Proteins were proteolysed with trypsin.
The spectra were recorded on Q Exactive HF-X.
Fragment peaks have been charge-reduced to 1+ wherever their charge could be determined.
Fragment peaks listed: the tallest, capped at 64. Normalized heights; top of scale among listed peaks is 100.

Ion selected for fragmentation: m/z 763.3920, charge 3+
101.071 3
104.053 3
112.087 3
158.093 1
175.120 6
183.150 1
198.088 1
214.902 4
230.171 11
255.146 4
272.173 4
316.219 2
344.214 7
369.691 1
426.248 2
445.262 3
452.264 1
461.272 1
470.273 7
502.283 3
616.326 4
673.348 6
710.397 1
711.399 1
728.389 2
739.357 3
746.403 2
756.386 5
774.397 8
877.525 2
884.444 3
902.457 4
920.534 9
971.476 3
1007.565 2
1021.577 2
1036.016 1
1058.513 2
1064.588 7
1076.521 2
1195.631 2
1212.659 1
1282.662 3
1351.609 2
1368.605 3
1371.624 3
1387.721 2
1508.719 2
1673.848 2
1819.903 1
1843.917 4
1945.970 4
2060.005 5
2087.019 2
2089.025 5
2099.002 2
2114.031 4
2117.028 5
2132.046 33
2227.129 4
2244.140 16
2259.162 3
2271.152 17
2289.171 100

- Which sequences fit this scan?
  (tmt)-NTGNGTQSSMGSPLTRPTPR
Confidence in the match: almost certain, 99%

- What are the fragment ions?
  175.12 y(1); 272.17 y(2); 470.27 y(4); 1212.66 y(11); 1843.92 y(18); 344.21 b(1); 445.26 b(2); 502.28 b(3); 616.33 b(4); 673.35 b(5); 774.40 b(6); 902.46 b(7); 1076.52 b(9); 1351.61 b(12); 158.09 y(1)-17; 255.15 y(2)-17; 452.26 y(4)-18; 710.40 y(6)-17; 920.53 y(8)-17; 1007.57 y(9)-17; 1064.59 y(10)-17; 1195.63 y(11)-17; 1282.66 y(12)-17; 756.39 b(6)-18; 884.44 b(7)-18; 971.48 b(8)-18; 1058.51 b(9)-18; 316.22 a(1); 746.40 a(6); 101.07 immonium Q; 104.05 immonium M; 112.09 immonium R-17; 230.17 whole tag